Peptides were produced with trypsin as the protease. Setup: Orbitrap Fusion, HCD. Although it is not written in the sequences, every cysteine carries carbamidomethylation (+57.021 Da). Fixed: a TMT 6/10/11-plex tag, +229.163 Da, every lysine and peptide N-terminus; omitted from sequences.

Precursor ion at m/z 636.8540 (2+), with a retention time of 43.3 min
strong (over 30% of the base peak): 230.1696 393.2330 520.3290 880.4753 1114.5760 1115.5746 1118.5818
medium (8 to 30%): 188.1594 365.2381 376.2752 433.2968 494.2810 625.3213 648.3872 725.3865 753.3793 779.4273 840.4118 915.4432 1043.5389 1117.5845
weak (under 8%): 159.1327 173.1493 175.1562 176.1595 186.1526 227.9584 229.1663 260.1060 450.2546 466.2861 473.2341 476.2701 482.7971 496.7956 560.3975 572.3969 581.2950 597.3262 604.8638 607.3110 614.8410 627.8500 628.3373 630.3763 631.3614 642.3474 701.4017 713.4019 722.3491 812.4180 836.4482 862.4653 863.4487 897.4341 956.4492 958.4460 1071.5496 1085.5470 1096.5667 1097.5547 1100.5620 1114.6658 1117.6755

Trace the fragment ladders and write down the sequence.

Precursor m/z 636.8540, charge 2+, neutral mass 1271.693 Da.

y series, read from the C-terminus, starting from water plus a proton (19.018):
y1 376.2752: +357.2574 = K(+229.16)
y2 433.2968: +57.0216 = G
y3 520.3290: +87.0322 = S
y4 648.3872: +128.0582 = Q
y5 779.4273: +131.0401 = M
y6 880.4753: +101.0480 = T
Spacing between the final y ion and MH+: 392.23 = Y with the terminal +229.16

The b series goes from the N-terminus, and its starting value is a proton (1.007):
b1 393.2330: +392.2257 = Y with the terminal +229.16
b2 494.2810: +101.0480 = T
b3 625.3213: +131.0403 = M
b4 753.3793: +128.0580 = Q
b5 840.4118: +87.0325 = S
b6 897.4341: +57.0223 = G
Remainder from the last b ion to MH+ minus water: 357.26 = K(+229.16)

Matched peptide: YTMQSGK. Calculated mass: 1271.695 Da.

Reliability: very strong
Annotation: 230.1696 is tag ion, 260.1060 is int. MQ, 365.2381 is a1, 376.2752 is y1, 393.2330 is b1, 433.2968 is y2, 466.2861 is a2, 476.2701 is b2-18, 494.2810 is b2, 520.3290 is y3, 597.3262 is a3, 607.3110 is b3-18, 625.3213 is b3, 627.8500 is p-18^2, 628.3373 is p-17^2, 630.3763 is y4-18, 631.3614 is y4-17, 648.3872 is y4, 725.3865 is a4, 753.3793 is b4, 779.4273 is y5, 812.4180 is a5, 840.4118 is b5, 862.4653 is y6-18, 863.4487 is y6-17, 880.4753 is y6, 897.4341 is b6